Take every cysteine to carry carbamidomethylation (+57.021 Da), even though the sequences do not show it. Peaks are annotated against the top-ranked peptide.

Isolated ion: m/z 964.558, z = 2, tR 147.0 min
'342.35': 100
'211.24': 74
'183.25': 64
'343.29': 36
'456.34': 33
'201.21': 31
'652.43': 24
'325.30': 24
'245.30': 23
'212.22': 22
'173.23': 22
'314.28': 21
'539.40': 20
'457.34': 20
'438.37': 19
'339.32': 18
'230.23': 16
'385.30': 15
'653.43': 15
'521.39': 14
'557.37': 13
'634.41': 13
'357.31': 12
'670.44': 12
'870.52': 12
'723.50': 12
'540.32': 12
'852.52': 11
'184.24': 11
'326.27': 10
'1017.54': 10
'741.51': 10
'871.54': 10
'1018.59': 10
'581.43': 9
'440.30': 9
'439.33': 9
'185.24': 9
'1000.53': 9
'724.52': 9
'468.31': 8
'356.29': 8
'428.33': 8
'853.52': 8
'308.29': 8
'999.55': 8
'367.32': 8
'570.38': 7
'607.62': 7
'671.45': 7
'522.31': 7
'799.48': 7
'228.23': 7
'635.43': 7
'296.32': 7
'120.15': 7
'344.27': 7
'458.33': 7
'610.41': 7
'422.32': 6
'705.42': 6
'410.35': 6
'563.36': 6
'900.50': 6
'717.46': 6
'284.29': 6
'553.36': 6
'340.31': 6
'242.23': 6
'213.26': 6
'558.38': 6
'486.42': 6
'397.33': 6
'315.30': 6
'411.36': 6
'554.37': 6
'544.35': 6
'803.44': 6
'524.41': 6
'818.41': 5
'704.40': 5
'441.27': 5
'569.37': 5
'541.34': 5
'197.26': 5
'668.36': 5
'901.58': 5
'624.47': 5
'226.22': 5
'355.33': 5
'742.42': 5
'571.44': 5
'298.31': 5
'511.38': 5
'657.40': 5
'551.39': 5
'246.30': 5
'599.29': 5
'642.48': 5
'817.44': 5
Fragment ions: immonium F 120.15, a2 173.23, b2-H2O 183.25, b2 201.21, y2 245.30, b3-H2O 296.32, b3 314.28, y3-NH3 325.30, y3 342.35, a4 357.31, b4-H2O 367.32, b4 385.30, a5 428.33, b5-H2O or y4-H2O 438.37, y4 or b5 456.34, b6-H2O 539.40, y5-H2O 551.39, b6 557.37, b6 isotope 558.38, y5 569.37, a7 642.48, b7-H2O 652.43, b7 670.44, b8-H2O 723.50, b8 741.51, b8 isotope 742.42, b9-H2O 852.52, b9 870.52, b10-H2O 999.55, b10 1017.54
Sequence: TVLAATLAEFLTQLNPLL [99%]
Modified residues: none; Molecular formula: C90H150N20O26; Calculated monoisotopic mass: 1927.1030 Da; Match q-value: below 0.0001; Precursor neutral mass: 1927.101 Da

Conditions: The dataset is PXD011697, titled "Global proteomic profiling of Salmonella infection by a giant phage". Sample details: organism: Salmonella enterica serovar Typhimurium; material: cells; medium: M9CA medium with glucose. Digested with trypsin. Spectra from Orbitrap Fusion Lumos. Fragment m/z values are accurate only to about 0.5.